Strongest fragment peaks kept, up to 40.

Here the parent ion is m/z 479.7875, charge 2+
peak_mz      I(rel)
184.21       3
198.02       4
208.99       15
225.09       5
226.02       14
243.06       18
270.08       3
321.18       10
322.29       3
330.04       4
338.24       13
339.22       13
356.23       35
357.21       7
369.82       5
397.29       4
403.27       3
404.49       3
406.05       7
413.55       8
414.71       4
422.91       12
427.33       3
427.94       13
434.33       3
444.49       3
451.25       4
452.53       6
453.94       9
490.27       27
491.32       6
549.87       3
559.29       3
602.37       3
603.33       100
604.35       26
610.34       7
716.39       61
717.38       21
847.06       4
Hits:
  KNLTVRVE - 50%
  KNILSDRL - 45%
More than one sequence is compatible with the scan.
Fragment assignments (top candidate): 403.27: y3, 603.33: y5, 716.39: y6, 243.06: b2, 356.23: b3, 225.09: b2-H2O, 226.02: b2-NH3, 338.24: b3-H2O, 339.22: b3-NH3, 357.21: b3 isotope, 604.35: y5 isotope, 717.38: y6 isotope

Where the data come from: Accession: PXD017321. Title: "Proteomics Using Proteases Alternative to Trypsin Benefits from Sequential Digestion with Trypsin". The analysed material came from Schizosaccharomyces pombe OY26. The study compares proteases alternative to trypsin (elastase, AspN, GluC, chymotrypsin, proteinase K), alone or in sequential digestion with trypsin, for protein identification and sequence coverage in fission yeast whole cell lysates. The runs deposited here are replicate digests of one lysate with AspN or GluC. The sample: strain: oy26; material: whole cell lysate; extract: in-gel digest with GluC. Enzymatic digestion was performed using Glu-C. The instrument was LTQ Orbitrap Elite, and the fragmentation method was CID. Fragment tolerance: 0.5 m/z.